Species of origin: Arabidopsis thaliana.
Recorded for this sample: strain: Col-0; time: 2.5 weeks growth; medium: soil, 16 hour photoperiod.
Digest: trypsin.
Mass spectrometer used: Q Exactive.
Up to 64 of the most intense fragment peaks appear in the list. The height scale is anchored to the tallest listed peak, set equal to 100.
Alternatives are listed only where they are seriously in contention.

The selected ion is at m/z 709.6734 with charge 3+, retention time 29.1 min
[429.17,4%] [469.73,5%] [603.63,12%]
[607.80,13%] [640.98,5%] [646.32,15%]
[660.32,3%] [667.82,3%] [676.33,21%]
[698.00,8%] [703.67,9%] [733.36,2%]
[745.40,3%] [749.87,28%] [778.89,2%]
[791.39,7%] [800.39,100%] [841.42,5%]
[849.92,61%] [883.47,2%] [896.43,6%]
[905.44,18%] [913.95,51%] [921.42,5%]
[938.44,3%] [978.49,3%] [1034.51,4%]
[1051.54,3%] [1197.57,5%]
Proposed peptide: DGQQVTFHYIGYNESGRR (fairly confident)
Formula: C92H135N29O30 | Calculated mass: 2125.9930 Da | Bonds covered: 8 of 17 | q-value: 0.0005 | Precursor neutral mass: 2125.998 Da | Order not shown by the fragments: D1-Q3, G11-R18
Peak assignments:
* 429.17 = b4
* 469.73 = y8(2+)
* 607.80 = y10(2+)
* 667.82 = y11-17(2+)
* 676.33 = y11(2+)
* 703.67 = parent-18(3+)
* 749.87 = y12(2+)
* 800.39 = y13(2+)
* 841.42 = y14-17(2+)
* 849.92 = y14(2+)
* 905.44 = y15-17(2+)
* 913.95 = y15(2+)
* 921.42 = y8-17
* 938.44 = y8
* 1034.51 = y9-17
* 1051.54 = y9
* 1197.57 = y10-17